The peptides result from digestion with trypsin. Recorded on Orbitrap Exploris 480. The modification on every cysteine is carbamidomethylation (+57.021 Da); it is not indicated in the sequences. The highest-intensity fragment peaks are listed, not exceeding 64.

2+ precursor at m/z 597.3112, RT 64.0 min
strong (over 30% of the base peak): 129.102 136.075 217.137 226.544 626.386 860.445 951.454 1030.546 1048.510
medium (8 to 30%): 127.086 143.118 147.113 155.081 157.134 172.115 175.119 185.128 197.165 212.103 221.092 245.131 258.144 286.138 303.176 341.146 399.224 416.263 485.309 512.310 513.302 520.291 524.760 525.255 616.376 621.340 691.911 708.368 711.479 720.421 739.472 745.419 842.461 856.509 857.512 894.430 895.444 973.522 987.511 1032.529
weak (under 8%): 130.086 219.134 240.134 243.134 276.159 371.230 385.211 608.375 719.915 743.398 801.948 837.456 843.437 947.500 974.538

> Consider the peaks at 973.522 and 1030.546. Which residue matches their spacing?
The residue mass of glycine (G) is 57.021, which matches the gap of 57.024.

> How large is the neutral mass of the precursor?
1192.608 Da, where the mass equals 2 times (m/z − 1.00728).

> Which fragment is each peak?
ion	m/z
imm. Y	136.075
y1	175.119
b2	221.092
internal-GLD	286.138
y2	303.176
y3	416.263
y4-NH3	512.310
y5	616.376
y6	745.419
y7	860.445
y8	973.522
y9	1030.546

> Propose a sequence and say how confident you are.
YGLDESILQR
Confidence: 99%
Other contenders: none

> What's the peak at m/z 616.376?
That's y5 at m/z 616.376, in other words the last 5 residues (SILQR), charge 1+.